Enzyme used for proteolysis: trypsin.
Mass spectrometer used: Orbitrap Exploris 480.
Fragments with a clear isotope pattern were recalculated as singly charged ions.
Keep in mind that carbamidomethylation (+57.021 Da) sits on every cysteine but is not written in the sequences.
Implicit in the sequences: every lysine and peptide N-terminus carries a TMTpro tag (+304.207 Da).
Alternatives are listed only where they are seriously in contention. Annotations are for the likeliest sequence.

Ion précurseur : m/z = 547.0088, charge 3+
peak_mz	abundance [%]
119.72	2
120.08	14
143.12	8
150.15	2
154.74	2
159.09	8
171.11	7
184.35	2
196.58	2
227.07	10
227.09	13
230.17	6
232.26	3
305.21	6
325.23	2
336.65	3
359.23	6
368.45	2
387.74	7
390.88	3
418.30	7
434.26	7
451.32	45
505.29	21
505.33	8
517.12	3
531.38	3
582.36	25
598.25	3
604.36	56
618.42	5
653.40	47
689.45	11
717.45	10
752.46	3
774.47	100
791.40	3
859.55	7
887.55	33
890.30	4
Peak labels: 451.32 (y1), 582.36 (y2), 653.40 (y3), 752.46 (y4), 434.26 (b1), 505.29 (b2), 604.36 (b3), 717.45 (b4), 774.47 (b5), 887.55 (b6), 689.45 (a4), 859.55 (a6), 143.12 (internal AV-CO), 171.11 (internal AV), 305.21 (tag ion)
Match: EAVLGLVAMK
Confidence: confident
Modified residues: only the fixed ones
Share of listed intensity explained: 76%
Cleavages seen: 9 of 9
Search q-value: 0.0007
Neutral mass: 1638.005 Da